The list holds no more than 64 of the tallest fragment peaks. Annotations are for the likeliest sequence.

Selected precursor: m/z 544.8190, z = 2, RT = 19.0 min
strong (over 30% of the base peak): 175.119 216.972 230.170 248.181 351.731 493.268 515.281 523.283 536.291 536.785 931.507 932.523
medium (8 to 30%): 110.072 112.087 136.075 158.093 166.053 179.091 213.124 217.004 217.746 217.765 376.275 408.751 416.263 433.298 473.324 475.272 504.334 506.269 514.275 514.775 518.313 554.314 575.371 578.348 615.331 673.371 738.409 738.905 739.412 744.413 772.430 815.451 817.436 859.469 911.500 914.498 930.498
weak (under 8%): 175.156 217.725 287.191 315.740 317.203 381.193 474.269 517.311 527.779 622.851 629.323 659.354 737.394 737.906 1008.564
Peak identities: 175.119 -> y(1), 416.263 -> y(4), 659.354 -> y(7), 772.430 -> y(8), 317.203 -> b(1), 673.371 -> b(5), 744.413 -> b(6), 815.451 -> b(7), 914.498 -> b(8), 158.093 -> y(1)-NH3, 112.087 -> Imm-R-NH3, 230.170 -> tag ion
Potential peptides:
1) (tmt)-SLGGEAAVR (very high, 99%)
Modifications: a TMT 6/10/11-plex tag on the N-terminus; Chemical formula: C43[13C]4H82N13[15N]O15; Error: +4.2 ppm; Bond coverage: 6 of 8; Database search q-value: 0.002; Observed mass: 1087.623 Da

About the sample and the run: Sample: Rattus norvegicus. Conditions of this sample: material: adenohypophysis; multiplexed conditions: negative control and GnRH (gonadorelin) treated. Digestion was done with trypsin. Mass spectrometer: Q Exactive HF. Fragmentation method: HCD.